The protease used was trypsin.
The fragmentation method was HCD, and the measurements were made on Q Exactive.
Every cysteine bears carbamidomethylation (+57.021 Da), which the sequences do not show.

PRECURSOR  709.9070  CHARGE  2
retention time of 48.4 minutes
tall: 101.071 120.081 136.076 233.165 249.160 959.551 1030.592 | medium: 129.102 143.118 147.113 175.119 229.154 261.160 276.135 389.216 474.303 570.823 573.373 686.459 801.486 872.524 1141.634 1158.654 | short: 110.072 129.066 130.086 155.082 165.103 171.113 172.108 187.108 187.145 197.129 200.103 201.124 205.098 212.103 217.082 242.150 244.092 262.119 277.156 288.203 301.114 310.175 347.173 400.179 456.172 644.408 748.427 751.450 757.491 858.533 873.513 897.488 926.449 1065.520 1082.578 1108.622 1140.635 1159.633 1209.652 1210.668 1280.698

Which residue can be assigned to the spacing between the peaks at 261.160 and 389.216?
A difference of 128.056 is observed; it matches glutamine (Q), residue mass 128.059.

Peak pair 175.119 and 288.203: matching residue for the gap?
The gap is 113.084, which matches leucine or isoleucine (L/I), residue mass 113.084.

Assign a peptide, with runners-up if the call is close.
* LFQASADLVSVIR (99%)

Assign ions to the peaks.
175.12 is y1; 288.20 is y2; 474.30 is y4; 573.37 is y5; 686.46 is y6; 801.49 is y7; 872.52 is y8; 959.55 is y9; 1030.59 is y10; 1158.65 is y11; 261.16 is b2; 389.22 is b3; 1140.64 is y11-18; 1141.63 is y11-17; 570.82 is y11-18^2; 233.17 is a2; 172.11 is int(QA-28); 187.11 is int(VS); 200.10 is int(QA); 276.14 is int(FQ); 347.17 is int(FQA); 101.07 is immonium Q; 120.08 is immonium F